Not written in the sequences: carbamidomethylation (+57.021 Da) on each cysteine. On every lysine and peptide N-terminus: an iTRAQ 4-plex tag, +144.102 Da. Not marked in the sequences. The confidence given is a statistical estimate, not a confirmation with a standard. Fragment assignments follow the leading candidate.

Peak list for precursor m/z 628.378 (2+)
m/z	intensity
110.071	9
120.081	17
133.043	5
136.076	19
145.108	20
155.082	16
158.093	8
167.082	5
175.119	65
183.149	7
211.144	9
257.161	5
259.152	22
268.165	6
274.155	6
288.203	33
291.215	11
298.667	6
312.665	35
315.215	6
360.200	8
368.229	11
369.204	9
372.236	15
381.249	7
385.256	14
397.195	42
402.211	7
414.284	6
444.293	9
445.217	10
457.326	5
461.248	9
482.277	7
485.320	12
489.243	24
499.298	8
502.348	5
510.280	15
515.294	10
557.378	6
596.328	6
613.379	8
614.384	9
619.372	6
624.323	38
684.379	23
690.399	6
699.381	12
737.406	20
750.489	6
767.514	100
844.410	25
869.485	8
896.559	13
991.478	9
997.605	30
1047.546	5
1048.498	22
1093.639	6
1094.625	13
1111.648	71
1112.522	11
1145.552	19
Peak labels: 175.119 is y1+ +R; 444.293 is y4+ +GLV; 557.378 is y5+ +I; 767.514 is y7+ +PL; 896.559 is y8+ +E; 997.605 is y9+ +T; 259.152 is b1+ +N; 360.200 is b2+ +T; 489.243 is b3+ +E; 699.381 is b5+ +PL; 869.485 is b7+ +IG; 158.093 is y1-NH3+; 257.161 is y2-NH3+; 750.489 is y7-NH3+; 461.248 is a3+; 619.372 is prec-H2O++; 381.249 is int(PLIG); 145.108 is tag ion
Sequence: NTEPLIGLVR 0.99
Mods: only the fixed ones; Calculated monoisotopic mass: 1254.7418 Da; Explained intensity: 35%; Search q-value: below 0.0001; Source protein: EF-hand domain-containing family member B (Efhb, Q8CDU5); Position in protein: 227-236; Species: Mus musculus; Precursor neutral mass: 1254.741 Da; Residues the ladder does not order: P4-L5, L8-V9

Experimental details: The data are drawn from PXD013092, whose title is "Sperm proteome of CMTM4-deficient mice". The sample was prepared from Mus musculus. Experimental condition: material: sperm; itraq mix: Cmtm4 knockout and wild type. Proteolysis: trypsin. The instrument in this experiment was Q Exactive.